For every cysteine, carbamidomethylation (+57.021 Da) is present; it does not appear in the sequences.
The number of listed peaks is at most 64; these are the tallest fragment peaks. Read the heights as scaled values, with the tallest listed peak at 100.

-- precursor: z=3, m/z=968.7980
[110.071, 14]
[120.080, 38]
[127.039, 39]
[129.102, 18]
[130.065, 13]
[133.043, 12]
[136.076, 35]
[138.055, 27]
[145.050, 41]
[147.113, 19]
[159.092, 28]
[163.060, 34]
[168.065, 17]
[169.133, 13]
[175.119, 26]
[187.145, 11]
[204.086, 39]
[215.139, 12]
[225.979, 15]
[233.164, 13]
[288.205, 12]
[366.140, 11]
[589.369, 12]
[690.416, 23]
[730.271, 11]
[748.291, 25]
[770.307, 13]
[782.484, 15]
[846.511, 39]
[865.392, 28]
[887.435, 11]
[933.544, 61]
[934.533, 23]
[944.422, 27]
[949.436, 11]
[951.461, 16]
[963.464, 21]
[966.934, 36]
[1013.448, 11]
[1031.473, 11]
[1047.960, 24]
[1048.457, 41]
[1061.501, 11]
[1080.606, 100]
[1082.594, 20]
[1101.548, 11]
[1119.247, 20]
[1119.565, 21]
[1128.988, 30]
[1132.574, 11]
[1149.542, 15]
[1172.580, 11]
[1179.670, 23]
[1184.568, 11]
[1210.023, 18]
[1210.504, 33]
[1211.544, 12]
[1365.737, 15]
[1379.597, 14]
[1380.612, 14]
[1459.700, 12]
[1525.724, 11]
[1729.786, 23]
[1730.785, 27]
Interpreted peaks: imm(H) = 110.07, imm(F) = 120.08, imm(C(cam)) = 133.04, imm(Y) = 136.08, imm(W) = 159.09, y1 = 175.12, y2 = 288.21, y5 = 589.37, y6 = 690.42, b7-H2O = 730.27, b7 = 748.29, b14²⁺ = 770.31, y8 = 846.51, y9 = 933.54, b9 = 944.42, b10-H2O = 1013.45, y10 = 1080.61, y21-NH3²⁺ = 1149.54, y11 = 1179.67, y12 = 1365.74, b13 = 1379.60, b13+i = 1380.61
Suggested sequence: YHSSDGTPVSYGQCWVFSGVTTTVLR
Assignment confidence: probable, 90%
Mods: only the fixed ones; Backbone bonds with an ion: 12 of 25; Order taken from the database: Y1-T7, P8-V9, S10-Q13, G19-V20, T22-V24

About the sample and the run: The sample was sourced from Scophthalmus maximus. Proteins were proteolysed with trypsin. Instrument: Q Exactive HF, HCD.